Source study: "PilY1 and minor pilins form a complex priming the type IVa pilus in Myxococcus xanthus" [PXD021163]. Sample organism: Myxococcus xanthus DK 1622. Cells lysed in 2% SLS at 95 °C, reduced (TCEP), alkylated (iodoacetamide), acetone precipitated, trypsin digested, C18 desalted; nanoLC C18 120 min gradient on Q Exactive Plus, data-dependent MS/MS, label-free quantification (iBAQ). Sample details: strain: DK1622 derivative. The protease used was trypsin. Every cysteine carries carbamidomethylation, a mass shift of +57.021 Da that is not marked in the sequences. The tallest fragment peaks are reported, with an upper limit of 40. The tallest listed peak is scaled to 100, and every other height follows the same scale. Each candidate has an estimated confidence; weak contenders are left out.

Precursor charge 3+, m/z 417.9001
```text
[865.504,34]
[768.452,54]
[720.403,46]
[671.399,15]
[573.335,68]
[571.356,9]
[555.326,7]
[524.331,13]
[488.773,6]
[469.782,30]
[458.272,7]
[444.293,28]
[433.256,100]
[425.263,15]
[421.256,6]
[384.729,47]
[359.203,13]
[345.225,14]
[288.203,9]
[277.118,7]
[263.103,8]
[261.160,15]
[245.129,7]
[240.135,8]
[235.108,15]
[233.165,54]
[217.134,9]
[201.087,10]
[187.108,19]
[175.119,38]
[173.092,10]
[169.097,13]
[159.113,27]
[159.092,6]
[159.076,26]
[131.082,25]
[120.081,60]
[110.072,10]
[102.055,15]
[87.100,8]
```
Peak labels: y1+ at 175.119 | y2+ at 288.203 | y3+ at 425.263 | y4+ at 524.331 | y5+ at 671.399 | y6+ at 768.452 | y6++ at 384.729 | y7+ at 865.504 | y7++ at 433.256 | b2+ at 187.108 | y8-H2O++ at 488.773 | b2-H2O+ at 169.097 | b3-H2O+ at 240.135 | a2+ at 159.113 | internal-SA-CO at 131.082 | internal-SA at 159.076 | internal-AE-CO at 173.092 | internal-AE at 201.087 | internal-PF-CO at 217.134 | internal-PF at 245.129 | E immonium at 102.055 | H immonium at 110.072 | F immonium at 120.081
Suggested sequence: VSAEPPFVHLR
How sure: confident, 99%
Modified residues: none | Theoretical neutral mass: 1250.6772 Da | Mass error: +1.0 ppm | Cleavages seen: 8 of 10 | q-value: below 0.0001 | Observed mass: 1250.678 Da | Residues whose order the peaks leave open: V1-S2, A3-E4
Likely interfering peptide: IFEVGLR [z=2] - b2+ at 261.160 | y3+ at 345.225 | y4+ at 444.293 | y5+ at 573.335 | y6+ at 720.403